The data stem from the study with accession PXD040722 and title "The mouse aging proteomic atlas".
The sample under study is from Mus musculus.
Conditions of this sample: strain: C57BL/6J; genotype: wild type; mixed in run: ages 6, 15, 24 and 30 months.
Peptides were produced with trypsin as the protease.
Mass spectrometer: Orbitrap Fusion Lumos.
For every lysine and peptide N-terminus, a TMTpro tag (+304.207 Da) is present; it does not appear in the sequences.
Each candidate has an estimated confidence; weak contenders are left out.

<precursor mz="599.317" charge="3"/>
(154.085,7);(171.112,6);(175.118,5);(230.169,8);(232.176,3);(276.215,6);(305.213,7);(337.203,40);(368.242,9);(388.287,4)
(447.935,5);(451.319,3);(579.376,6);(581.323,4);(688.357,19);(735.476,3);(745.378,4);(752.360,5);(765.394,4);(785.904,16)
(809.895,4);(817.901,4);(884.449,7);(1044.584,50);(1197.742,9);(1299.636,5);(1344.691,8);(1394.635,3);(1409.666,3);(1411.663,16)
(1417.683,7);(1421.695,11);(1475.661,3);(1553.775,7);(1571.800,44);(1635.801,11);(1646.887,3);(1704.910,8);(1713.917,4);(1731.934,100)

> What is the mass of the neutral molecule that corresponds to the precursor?
1794.929 Da, found by subtracting 1.00728 from the m/z and multiplying the difference by 3.

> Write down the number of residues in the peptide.
Peptide length = 11 residues.

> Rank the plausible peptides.
M[Oxidation]GQDGHDRGAK (confident)

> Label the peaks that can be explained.
1044.584 is y7+; 688.357 is b4-CH4SO+; 368.242 is y4++; 1344.691 is y10+; 305.213 is cleaved tag; 579.376 is y3+; 752.360 is b4+; 745.378 is b5-CH4SO+; 451.319 is y1+; 735.476 is y4+